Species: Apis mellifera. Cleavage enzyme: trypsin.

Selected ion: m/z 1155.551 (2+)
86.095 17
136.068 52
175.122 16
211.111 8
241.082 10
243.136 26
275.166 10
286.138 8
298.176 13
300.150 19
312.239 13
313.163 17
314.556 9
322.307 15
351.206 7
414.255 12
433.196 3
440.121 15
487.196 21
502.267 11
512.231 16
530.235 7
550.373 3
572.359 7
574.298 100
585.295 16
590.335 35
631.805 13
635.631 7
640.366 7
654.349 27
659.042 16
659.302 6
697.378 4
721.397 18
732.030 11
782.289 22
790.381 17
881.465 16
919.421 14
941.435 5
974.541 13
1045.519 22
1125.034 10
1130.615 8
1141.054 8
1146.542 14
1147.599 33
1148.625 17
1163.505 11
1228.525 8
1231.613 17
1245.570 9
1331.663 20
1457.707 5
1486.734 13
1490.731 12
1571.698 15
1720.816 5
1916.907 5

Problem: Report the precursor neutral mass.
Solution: From (m/z − 1.00728) × 2 we get 2309.087 Da.

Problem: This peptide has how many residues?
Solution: Its length is 20 residues.

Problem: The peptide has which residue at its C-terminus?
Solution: It is arginine (R).

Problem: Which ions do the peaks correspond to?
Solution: 175.122 y(1) +R | 640.366 y(5) | 1147.599 y(10) | 574.298 y(10)(2+) | 631.805 y(11)(2+) +D | 941.435 y(16)(2+) | 300.150 b(3) +(+42.01)-SVA | 530.235 b(5) +ET | 790.381 b(7) +FI | 919.421 b(8) +E | 1163.505 b(10) +ED | 1571.698 b(14) | 721.397 y(6)-18 | 1130.615 y(10)-17 | 1245.570 y(11)-17 | 211.111 b(2)-18 | 512.231 b(5)-18 | 659.302 b(6)-18 | 1146.542 precursor-18(2+) | 351.206 internal-PRP | 487.196 internal-IEED | 86.095 imm L/I

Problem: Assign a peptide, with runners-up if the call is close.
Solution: (+42.01)-SVAETFIEEDGFGFVPRPDR
Estimated probability: 99%

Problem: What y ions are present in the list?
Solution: y1, y5, y10, y11 and y16.